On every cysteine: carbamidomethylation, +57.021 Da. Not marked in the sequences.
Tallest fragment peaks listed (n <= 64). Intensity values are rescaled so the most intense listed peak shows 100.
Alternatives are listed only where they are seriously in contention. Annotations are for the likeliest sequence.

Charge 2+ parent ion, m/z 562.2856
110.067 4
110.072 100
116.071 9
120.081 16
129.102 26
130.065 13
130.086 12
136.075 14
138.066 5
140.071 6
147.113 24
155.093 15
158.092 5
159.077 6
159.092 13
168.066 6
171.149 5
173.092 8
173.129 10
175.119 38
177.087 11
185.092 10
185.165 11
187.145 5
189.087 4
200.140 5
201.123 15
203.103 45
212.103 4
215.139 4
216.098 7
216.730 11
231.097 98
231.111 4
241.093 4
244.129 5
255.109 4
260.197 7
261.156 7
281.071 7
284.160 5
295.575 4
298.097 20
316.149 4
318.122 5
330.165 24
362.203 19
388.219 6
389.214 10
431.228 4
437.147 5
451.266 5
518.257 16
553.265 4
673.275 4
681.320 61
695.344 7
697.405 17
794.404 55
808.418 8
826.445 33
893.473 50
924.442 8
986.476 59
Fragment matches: 175.119 -> y1 +R, 389.214 -> y3 +VD, 518.257 -> y4 +E, 681.320 -> y5 +Y, 794.404 -> y6 +L, 893.473 -> y7 +V, 231.097 -> b2 +TE, 330.165 -> b3 +V, 158.092 -> y1-NH3, 203.103 -> a2, 136.075 -> imm Y
Potential peptides:
* TEVLYEVDR, probability 0.99
Mods: none; Theoretical neutral mass: 1122.5557 Da; Mass error: +0.8 ppm; Matched intensity: 40%; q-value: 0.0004; Order taken from the database: T1-E2, V7-D8
Likely also present: HCEFVYLR, charge 2, m/z 562.27; its peaks: 298.097 -> b2, 451.266 -> y3, 673.275 -> b5, 697.405 -> y5, 826.445 -> y6, 986.476 -> y7

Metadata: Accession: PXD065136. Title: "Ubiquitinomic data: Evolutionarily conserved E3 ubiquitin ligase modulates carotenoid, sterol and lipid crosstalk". Organism of origin: Phaffia rhodozyma. The digesting enzyme was trypsin. The instrument was Q Exactive HF-X, and the fragmentation method was HCD.